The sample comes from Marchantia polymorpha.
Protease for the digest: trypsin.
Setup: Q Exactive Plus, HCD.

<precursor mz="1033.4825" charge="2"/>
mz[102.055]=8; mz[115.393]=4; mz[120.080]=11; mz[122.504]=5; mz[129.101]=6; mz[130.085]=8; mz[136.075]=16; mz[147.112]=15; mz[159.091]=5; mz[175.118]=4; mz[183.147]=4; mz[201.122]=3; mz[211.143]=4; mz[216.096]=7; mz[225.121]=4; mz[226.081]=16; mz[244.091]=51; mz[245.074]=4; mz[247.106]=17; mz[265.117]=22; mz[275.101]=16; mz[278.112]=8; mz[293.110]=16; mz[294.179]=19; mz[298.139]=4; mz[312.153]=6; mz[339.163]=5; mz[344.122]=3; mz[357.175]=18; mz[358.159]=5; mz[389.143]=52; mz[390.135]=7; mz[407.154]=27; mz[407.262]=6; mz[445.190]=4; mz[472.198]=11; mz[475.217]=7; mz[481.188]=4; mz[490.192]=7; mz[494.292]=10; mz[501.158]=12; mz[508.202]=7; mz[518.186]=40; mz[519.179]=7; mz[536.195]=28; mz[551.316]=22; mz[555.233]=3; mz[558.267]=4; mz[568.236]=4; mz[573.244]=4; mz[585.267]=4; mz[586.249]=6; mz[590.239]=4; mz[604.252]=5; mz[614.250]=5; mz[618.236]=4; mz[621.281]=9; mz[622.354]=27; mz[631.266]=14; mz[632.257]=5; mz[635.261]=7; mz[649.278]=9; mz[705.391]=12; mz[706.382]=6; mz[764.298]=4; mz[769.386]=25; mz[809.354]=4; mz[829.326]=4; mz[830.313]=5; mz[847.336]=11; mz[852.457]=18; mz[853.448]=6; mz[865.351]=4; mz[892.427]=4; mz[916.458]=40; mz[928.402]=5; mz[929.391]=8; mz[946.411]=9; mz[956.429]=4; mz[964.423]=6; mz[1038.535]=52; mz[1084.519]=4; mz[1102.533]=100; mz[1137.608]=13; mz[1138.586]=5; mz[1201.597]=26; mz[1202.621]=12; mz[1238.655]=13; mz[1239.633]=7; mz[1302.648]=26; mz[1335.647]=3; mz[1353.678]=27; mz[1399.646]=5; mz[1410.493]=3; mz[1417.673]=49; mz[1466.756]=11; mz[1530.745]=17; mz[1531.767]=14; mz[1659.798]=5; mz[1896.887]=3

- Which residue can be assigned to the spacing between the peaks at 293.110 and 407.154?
  Gap of 114.044 observed, consistent with residue mass 114.043 for asparagine (N).

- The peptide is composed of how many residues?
  It has 17 residues.

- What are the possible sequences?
  EYNELDTVWFM[+15.9949]AGSLFK
Conf.: 0.99

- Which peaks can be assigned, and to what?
  102.06 a(1), 120.08 F immonium, 129.10 y(1)-H2O, 130.09 y(1)-NH3, 136.08 Y immonium, 147.11 y(1), 159.09 W immonium, 201.12 int. TV, 216.10 int. AGS, 226.08 int. NE-H2O, 244.09 int. NE, 265.12 a(2), 275.10 b(2)-H2O, 278.11 int. YN, 293.11 b(2), 294.18 y(2), 339.16 int. NEL-H2O, 357.18 int. NEL, 358.16 int. ELD, 389.14 b(3)-H2O, 407.15 b(3), 407.26 y(3), 472.20 int. NELD, 481.19 int. WFM[+15.9949], 494.29 y(4), 508.20 a(4), 518.19 b(4)-H2O, 536.20 b(4), 551.32 y(5), 621.28 a(5), 622.35 y(6), 631.27 b(5)-H2O, 632.26 b(5)-NH3, 649.28 b(5), 705.39 y(7)-CH4SO, 764.30 b(6), 769.39 y(7), 847.34 b(7)-H2O, 852.46 y(8)-CH4SO, 865.35 b(7), 916.46 y(8), 946.41 b(8)-H2O, 964.42 b(8), 1038.54 y(9)-CH4SO, 1084.52 y(9)-H2O, 1102.53 y(9), 1137.61 y(10)-CH4SO, 1201.60 y(10), 1238.66 y(11)-CH4SO, 1302.65 y(11), 1353.68 y(12)-CH4SO, 1417.67 y(12), 1466.76 y(13)-CH4SO, 1530.75 y(13), 1659.80 y(14)

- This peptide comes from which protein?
  Rubisco LSMT substrate-binding domain-containing protein (AXG93_4876s1110, A0A176WC59), residues 258 to 274.

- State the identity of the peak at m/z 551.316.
  m/z 551.316 is due to y(5), that is, the last 5 residues (GSLFK), charge 1+.

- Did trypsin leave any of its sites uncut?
  The peptide contains none.